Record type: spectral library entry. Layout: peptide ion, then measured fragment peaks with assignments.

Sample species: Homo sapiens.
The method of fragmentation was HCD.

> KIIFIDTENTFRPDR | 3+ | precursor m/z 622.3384
120.08 ... 5 "immonium F", 129.10 ... 46, 175.12 ... 16 "y1"
197.17 ... 17, 199.18 ... 2 "int. II-CO", 214.19 ... 3 "a2"
224.18 ... 4 "b2-H2O", 225.16 ... 4 "b2-NH3", 227.18 ... 3 "int. II"
233.17 ... 9 "int. IF-CO", 242.19 ... 5 "b2", 261.16 ... 5 "int. IF"
327.28 ... 3 "a3", 337.26 ... 4 "b3-H2O", 355.27 ... 5 "b3"
374.24 ... 2 "int. IIF", 387.20 ... 8 "y3", 453.23 ... 6 "y7++"
568.28 ... 32 "y9++", 616.66 ... 4 "p-NH3+++", 617.00 ... 5 "p-NH3+++ iso1"
625.79 ... 17 "y10++", 673.34 ... 2 "y5-NH3", 682.34 ... 27 "y11++"
747.37 ... 2, 747.86 ... 3, 755.87 ... 57 "y12++"
757.39 ... 4, 803.41 ... 2 "y13-H2O++", 803.91 ... 5
812.41 ... 90 "y13++", 812.91 ... 100 "y13++ iso1", 860.44 ... 2 "y14-NH3++"
868.96 ... 29 "y14++", 874.45 ... 3, 961.44 ... 2
1076.48 ... 2, 1233.56 ... 3 "y10-NH3", 1449.69 ... 3
1450.71 ... 3
ID confidence: very high

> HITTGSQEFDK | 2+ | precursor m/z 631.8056
110.06 ... 2, 110.07 ... 39 "immonium H", 120.08 ... 5 "immonium F"
129.10 ... 7 "y1-H2O", 130.09 ... 5 "y1-NH3", 138.07 ... 7
147.11 ... 7 "y1", 178.13 ... 13, 206.13 ... 4
223.16 ... 100 "a2", 226.12 ... 2, 251.15 ... 63 "b2"
262.14 ... 11 "y2", 290.16 ... 9, 316.18 ... 1
352.20 ... 2 "b3", 409.21 ... 13 "y3", 503.21 ... 1
538.25 ... 5 "y4", 586.24 ... 1, 604.26 ... 4
613.79 ... 1, 622.80 ... 16 "p-H2O++", 666.30 ... 2 "y5"
707.34 ... 2 "b7-H2O", 725.35 ... 2 "b7", 753.34 ... 4 "y6"
810.37 ... 10 "y7", 854.40 ... 7 "b8", 866.35 ... 6
911.41 ... 18 "y8", 976.45 ... 1, 994.46 ... 8 "y9-H2O"
995.45 ... 4, 1001.47 ... 3 "b9", 1012.46 ... 98 "y9"
1013.25 ... 2, 1107.53 ... 1 "y10-H2O", 1116.50 ... 5 "b10"
1125.55 ... 19 "y10"
ID confidence: very high

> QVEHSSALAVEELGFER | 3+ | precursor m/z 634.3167
120.08 ... 4 "immonium F", 143.12 ... 6 "int. AV-CO", 171.11 ... 6 "int. AV"
175.12 ... 20 "y1", 177.10 ... 4, 201.12 ... 8 "int. VE-CO"
229.12 ... 15 "int. VE", 241.08 ... 8 "int. EE-H2O", 259.09 ... 8 "int. EE"
287.13 ... 3 "y2-NH3", 304.16 ... 10 "y2", 358.16 ... 5 "int. VEE"
361.17 ... 6 "b7-H2O++", 413.22 ... 3, 417.71 ... 6 "b8-H2O++"
426.71 ... 8 "b8++", 451.23 ... 16 "y3", 453.23 ... 10 "b9-H2O++"
462.23 ... 12 "b9++", 491.23 ... 6 "y4-NH3", 508.25 ... 100 "y4"
621.33 ... 40 "y5", 704.30 ... 7, 721.32 ... 12 "b7-H2O"
722.32 ... 12 "b7-NH3", 732.37 ... 6 "y6-H2O", 739.34 ... 18 "b7"
750.38 ... 32 "y6", 810.37 ... 5, 834.41 ... 5 "b8-H2O"
835.39 ... 9 "b8-NH3", 852.42 ... 14 "b8", 861.41 ... 6 "y7-H2O"
879.42 ... 31 "y7", 905.45 ... 8 "b9-H2O", 906.43 ... 13 "b9-NH3"
923.45 ... 34 "b9", 978.48 ... 10 "y8", 1022.52 ... 5 "b10"
1049.52 ... 3 "y9"
ID confidence: very high

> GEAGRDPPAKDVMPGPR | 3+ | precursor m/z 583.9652
129.10 ... 5, 196.97 ... 4, 213.99 ... 4
232.00 ... 3, 255.02 ... 9, 256.00 ... 16
273.03 ... 5, 274.02 ... 24, 279.02 ... 7
284.01 ... 55, 297.03 ... 21, 315.04 ... 100
426.25 ... 12 "y4", 450.24 ... 2 "y8++", 450.75 ... 2 "y8++ iso1"
453.98 ... 4, 455.97 ... 9, 465.97 ... 5
471.99 ... 39, 478.98 ... 3, 479.97 ... 10
495.99 ... 2, 497.00 ... 36, 497.98 ... 11
506.99 ... 2, 507.97 ... 12, 509.27 ... 2
510.00 ... 4, 521.00 ... 14, 521.99 ... 2
534.29 ... 13 "y10++", 539.01 ... 4, 557.29 ... 4 "y5"
586.26 ... 24 "b6", 656.36 ... 7 "y6", 771.38 ... 8 "y7"
851.41 ... 3 "b9", 899.49 ... 4 "y8", 970.53 ... 4 "y9"
1067.58 ... 4 "y10"
ID confidence: very high

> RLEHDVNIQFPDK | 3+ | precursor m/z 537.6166
101.07 ... 5 "immonium Q", 110.07 ... 8 "immonium H", 120.08 ... 8 "immonium F"
129.10 ... 7 "y1-H2O", 130.09 ... 5 "y1-NH3", 147.11 ... 11 "y1"
213.09 ... 5 "int. PD", 227.18 ... 5, 254.65 ... 7
262.14 ... 6 "y2", 268.65 ... 20 "b4++", 290.17 ... 14
293.11 ... 8, 326.17 ... 100 "b5++", 359.19 ... 35 "y3"
361.70 ... 23, 375.70 ... 22 "b6++", 381.21 ... 5
399.24 ... 12 "b3", 418.72 ... 7, 432.72 ... 47 "b7++"
475.27 ... 9, 489.26 ... 15 "b8++", 494.30 ... 14
497.78 ... 8, 506.26 ... 18 "y4", 531.94 ... 12 "p-NH3+++"
544.78 ... 4 "b9-NH3++", 553.29 ... 16 "b9++", 602.33 ... 5
617.29 ... 9 "y5-NH3", 634.32 ... 10 "y5", 651.32 ... 22 "b5"
747.41 ... 11 "y6", 750.39 ... 5 "b6", 861.45 ... 26 "y7"
864.44 ... 11 "b7", 872.42 ... 6, 960.52 ... 6 "y8"
977.52 ... 6 "b8"
ID confidence: very high